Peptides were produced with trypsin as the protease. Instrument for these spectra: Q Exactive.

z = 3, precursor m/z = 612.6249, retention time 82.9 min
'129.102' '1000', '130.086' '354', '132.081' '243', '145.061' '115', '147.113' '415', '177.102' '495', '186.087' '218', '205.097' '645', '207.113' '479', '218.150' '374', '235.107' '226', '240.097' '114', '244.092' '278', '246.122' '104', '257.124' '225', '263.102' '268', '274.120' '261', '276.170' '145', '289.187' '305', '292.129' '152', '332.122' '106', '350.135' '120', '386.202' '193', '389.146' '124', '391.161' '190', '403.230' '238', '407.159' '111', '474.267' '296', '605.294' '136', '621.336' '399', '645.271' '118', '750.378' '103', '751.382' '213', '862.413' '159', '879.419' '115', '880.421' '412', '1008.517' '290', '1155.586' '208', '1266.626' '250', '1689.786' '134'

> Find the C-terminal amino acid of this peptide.
Lysine, K.

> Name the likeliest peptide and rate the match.
* FGSFDQFKEEFANAAK	99%

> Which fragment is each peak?
147.113 = y1+, 218.150 = y2+, 289.187 = y3+, 403.230 = y4+, 474.267 = y5+, 621.336 = y6+, 750.378 = y7+, 879.419 = y8+, 205.097 = b2+, 292.129 = b3+, 129.102 = y1-H2O+, 130.086 = y1-NH3+, 386.202 = y4-NH3+, 274.120 = b3-H2O+, 177.102 = a2+, 145.061 = int(GS), 186.087 = int(AN), 207.113 = int(SF-CO), 235.107 = int(SF), 244.092 = int(DQ), 257.124 = int(ANA), 263.102 = int(FD), 276.170 = int(FK), 332.122 = int(SFD-H2O), 350.135 = int(SFD), 391.161 = int(FDQ), 407.159 = int(GSFD)

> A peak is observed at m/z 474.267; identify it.
m/z 474.267, ion y5+, the last 5 residues (ANAAK), charge 1+.

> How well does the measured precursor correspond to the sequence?
The calculated value is m/z 612.6248, and the resulting error is +0.1 ppm.

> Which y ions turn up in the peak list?
y1, y2, y3, y4, y5, y6, y7 and y8.

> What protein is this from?
Superoxide dismutase (sodA, A0A0B6ALC7), residues 109 to 124.